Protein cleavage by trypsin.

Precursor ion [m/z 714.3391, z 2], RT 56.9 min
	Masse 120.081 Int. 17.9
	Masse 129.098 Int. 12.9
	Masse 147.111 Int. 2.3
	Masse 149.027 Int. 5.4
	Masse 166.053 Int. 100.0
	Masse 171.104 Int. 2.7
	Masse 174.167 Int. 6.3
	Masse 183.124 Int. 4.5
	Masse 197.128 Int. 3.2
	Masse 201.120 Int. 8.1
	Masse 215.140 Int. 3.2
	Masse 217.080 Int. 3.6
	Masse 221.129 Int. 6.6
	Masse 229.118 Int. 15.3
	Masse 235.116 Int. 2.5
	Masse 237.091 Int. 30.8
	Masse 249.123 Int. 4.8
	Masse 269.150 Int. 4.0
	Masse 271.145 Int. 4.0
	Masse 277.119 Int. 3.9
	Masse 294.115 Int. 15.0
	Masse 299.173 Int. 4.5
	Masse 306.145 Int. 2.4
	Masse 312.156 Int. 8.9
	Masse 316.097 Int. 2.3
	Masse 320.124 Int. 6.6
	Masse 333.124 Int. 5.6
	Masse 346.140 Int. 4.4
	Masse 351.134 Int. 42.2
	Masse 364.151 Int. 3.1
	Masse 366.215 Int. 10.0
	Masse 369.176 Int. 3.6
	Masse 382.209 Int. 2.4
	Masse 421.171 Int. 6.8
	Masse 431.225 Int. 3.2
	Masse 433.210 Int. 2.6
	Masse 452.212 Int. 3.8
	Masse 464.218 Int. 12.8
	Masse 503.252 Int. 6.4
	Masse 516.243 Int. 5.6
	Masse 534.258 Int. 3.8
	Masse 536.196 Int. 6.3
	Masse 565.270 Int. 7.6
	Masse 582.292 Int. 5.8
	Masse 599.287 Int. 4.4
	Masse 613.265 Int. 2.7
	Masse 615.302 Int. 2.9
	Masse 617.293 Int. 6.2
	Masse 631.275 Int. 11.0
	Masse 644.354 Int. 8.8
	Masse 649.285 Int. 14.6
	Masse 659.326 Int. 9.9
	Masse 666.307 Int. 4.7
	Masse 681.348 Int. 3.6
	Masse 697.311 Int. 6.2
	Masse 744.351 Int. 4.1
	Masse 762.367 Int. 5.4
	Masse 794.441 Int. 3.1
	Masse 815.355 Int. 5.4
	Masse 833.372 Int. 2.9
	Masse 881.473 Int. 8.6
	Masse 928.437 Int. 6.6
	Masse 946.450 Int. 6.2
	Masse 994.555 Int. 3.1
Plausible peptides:
1) IDTFGDLTTIGGAM(ox)	almost certain
Matched intensity: 69% | Bonds covered: 10 of 13 | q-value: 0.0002 | Peptide ends: one end was not made by the enzyme
Ions assigned:
mz,ion
166.053,y(1)
237.091,y(2)
294.115,y(3)
351.134,y(4)
464.218,y(5)
565.270,y(6)
666.307,y(7)
229.118,b(2)
534.258,b(5)
649.285,b(6)
762.367,b(7)
333.124,y(4)-H2O
312.156,b(3)-H2O
516.243,b(5)-H2O
631.275,b(6)-H2O
744.351,b(7)-H2O
946.450,b(9)-H2O
201.120,a(2)
197.128,int. LT-H2O
215.140,int. LT
217.080,int. DT
221.129,int. TF-CO
249.123,int. TF
299.173,int. IGGA
306.145,int. TFG
320.124,int. FGD
346.140,int. DTF-H2O
364.151,int. DTF
421.171,int. DTFG
433.210,int. FGDL
120.081,imm. F